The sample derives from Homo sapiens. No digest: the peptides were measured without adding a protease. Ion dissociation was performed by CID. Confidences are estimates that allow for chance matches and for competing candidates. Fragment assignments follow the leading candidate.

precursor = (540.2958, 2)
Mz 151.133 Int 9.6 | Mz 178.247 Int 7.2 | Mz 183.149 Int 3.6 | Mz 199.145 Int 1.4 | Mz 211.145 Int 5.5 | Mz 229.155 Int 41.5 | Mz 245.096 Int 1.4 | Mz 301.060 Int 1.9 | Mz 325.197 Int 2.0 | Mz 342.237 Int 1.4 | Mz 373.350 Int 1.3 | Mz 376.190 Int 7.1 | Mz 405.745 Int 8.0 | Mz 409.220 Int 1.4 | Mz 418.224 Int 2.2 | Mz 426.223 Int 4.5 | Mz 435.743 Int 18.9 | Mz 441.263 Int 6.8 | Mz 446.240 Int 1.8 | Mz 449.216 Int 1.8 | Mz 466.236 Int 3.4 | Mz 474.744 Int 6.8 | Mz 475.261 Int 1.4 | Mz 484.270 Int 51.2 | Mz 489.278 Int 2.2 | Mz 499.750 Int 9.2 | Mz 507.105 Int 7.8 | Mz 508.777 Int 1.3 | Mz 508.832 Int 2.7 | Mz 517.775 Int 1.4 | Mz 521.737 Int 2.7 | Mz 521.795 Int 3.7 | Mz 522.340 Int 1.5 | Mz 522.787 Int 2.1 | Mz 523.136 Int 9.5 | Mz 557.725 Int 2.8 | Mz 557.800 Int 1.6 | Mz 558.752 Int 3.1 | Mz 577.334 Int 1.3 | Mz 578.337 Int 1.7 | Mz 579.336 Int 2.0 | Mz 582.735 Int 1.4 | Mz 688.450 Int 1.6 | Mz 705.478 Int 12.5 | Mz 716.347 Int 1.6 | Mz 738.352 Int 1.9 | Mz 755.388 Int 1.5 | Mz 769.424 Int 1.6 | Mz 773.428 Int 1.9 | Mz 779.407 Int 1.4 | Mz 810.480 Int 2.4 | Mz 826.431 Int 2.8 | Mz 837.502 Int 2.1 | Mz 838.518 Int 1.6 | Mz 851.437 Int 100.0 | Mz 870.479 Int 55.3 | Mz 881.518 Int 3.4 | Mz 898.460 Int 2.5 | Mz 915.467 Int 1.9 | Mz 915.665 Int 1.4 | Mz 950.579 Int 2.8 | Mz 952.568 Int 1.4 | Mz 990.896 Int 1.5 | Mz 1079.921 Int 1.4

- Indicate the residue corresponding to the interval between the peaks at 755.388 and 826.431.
  The gap is 71.043, which matches alanine (A), residue mass 71.037.

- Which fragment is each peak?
  229.155 -> y2 +PL, 342.237 -> y3 +L, 755.388 -> y7, 826.431 -> y8 +A, 325.197 -> b3 +RPA, 738.352 -> b7, 851.437 -> b8 +L, 426.223 -> b8^2, 474.744 -> b9^2 +P, 211.145 -> y2-H2O, 466.236 -> b9-NH3^2

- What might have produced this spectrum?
  RPAPSDNLPL
Match probability: 0.99

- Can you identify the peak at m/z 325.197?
  It is b3 at m/z 325.197: the first 3 residues (RPA), charge 1+.

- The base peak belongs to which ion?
  The peak at m/z 851.437 is b8: the first 8 residues (RPAPSDNL), charge 1+.